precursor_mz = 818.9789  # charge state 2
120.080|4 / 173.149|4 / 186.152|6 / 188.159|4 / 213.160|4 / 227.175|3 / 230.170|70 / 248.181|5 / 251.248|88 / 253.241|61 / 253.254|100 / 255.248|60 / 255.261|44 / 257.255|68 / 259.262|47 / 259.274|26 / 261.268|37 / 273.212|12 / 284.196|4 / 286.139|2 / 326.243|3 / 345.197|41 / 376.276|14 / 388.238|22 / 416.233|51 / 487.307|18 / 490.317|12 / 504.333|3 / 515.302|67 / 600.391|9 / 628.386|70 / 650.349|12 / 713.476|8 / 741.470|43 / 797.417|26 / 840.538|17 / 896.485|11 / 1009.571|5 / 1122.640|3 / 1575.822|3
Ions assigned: 376.276 (y1); 490.317 (y2); 650.349 (y3); 797.417 (y4); 896.485 (y5); 1009.571 (y6); 345.197 (b1); 416.233 (b2); 515.302 (b3); 628.386 (b4); 741.470 (b5); 840.538 (b6); 388.238 (a2); 487.307 (a3); 600.391 (a4); 713.476 (a5); 284.196 (int AVL); 326.243 (int VLL); 120.080 (Imm-F); 230.170 (intact tag)
Plausible peptides:
* [+229.1629]-DAVLLVFC[+57.0215]NK[+229.1629]	0.99
Elemental formula: C69[13C]8H127N15[15N]2O19S
Precursor error: +0.5 ppm
Cleavages seen: 9 of 9
Precursor neutral mass: 1635.943 Da

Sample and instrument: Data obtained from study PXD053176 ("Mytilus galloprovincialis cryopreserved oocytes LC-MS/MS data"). The origin of the sample is Mytilus galloprovincialis. The sample: material: oocytes; multiplexed conditions: seawater control, DMSO 1.5 M, ethylene glycol 1.5 M, each cryoprotectant with flash freezing or monitored slow freezing; fraction: 7. Enzymatic digestion was performed using trypsin. Note that the instrument was LTQ Orbitrap Elite.